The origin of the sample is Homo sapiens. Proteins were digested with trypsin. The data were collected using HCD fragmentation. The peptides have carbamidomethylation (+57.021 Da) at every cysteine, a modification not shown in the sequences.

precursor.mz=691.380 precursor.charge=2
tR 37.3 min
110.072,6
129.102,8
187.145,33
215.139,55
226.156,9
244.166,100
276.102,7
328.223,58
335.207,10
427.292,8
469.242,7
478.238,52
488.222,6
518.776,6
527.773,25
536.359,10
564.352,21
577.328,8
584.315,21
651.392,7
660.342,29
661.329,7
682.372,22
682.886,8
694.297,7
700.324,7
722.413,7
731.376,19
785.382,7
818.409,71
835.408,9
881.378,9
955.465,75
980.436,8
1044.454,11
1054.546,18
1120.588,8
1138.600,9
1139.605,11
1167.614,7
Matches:
- TLLVHSAPSTMPK: 99%
Modifications: none; Molecular formula: C61H104N16O18S; Bond coverage: 7 of 12; Protein match: Spermatogenesis-associated protein 6 (SPATA6, Q9NWH7); Position in protein: 338-350; Protein's organism: Homo sapiens
Fragment ions:
110.072,6 "imm. H"
129.102,8 "y1-18"
187.145,33 "a2"
215.139,55 "b2"
226.156,9 "y2-18"
244.166,100 "y2"
276.102,7 "?"
328.223,58 "b3"
335.207,10 "?"
427.292,8 "b4"
469.242,7 "?"
478.238,52 "y9^2+"
488.222,6 "?"
518.776,6 "?"
527.773,25 "y10^2+"
536.359,10 "a5"
564.352,21 "b5"
577.328,8 "?"
584.315,21 "y11^2+"
651.392,7 "?"
660.342,29 "y6"
661.329,7 "?"
682.372,22 "p-18^2+"
682.886,8 "?"
694.297,7 "?"
700.324,7 "?"
722.413,7 "b7"
731.376,19 "y7"
785.382,7 "?"
818.409,71 "y8"
835.408,9 "?"
881.378,9 "?"
955.465,75 "y9"
980.436,8 "?"
1044.454,11 "?"
1054.546,18 "y10"
1120.588,8 "b11-18"
1138.600,9 "b11"
1139.605,11 "b11 M+1"
1167.614,7 "y11"